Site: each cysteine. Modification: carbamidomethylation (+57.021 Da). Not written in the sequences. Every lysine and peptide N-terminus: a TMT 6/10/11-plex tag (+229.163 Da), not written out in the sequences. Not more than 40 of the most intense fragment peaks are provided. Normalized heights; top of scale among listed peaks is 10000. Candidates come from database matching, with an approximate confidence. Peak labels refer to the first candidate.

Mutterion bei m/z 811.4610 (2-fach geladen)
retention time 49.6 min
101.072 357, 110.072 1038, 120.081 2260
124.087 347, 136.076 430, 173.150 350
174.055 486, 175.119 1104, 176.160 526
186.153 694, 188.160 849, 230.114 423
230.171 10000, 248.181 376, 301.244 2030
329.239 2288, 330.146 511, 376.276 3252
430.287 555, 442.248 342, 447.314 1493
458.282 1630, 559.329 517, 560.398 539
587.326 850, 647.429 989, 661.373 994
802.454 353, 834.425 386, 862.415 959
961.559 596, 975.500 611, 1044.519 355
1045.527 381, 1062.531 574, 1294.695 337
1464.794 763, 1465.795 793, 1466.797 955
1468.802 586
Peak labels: 376.276 y1; 447.314 y2; 560.398 y3; 647.429 y4; 329.239 b1; 458.282 b2; 587.326 b3; 862.415 b5; 975.500 b6; 1062.531 b7; 961.559 y6-NH3; 1044.519 b7-H2O; 301.244 a1; 430.287 a2; 559.329 a3; 834.425 a5; 802.454 parent-H2O++; 230.171 tag ion; 1045.527 b7-H2O iso1
Putative IDs: {"VEEGW(diox)LSLAK": "90%"}
Modifications: dioxidation on W5; Elemental formula: C68[13C]8H122N14[15N]2O22; Calculated mass: 1620.9129 Da; Precursor mass error: -3.3 ppm; Intensity explained: 66%; Bond coverage: 8 of 9; Protein match: Vacuolar ATPase assembly protein VMA22 (Vma22, Q8VE99); Location: 35-44; Measured neutral mass: 1620.907 Da; Residues whose order the peaks leave open: G4-W5

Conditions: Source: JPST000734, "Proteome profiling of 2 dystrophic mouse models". Sample: Mus musculus. Recorded for this sample: strain: C57BL/6 background; material: tibialis anterior muscle; health: mixed: healthy and Duchenne muscular dystrophy models; multiplexed genotypes: wild type, mdx, mdx52 (3 mice each); fraction: IEF fraction 48. Protease for the digest: trypsin. The instrument in this experiment was Q Exactive; ions were fragmented by HCD.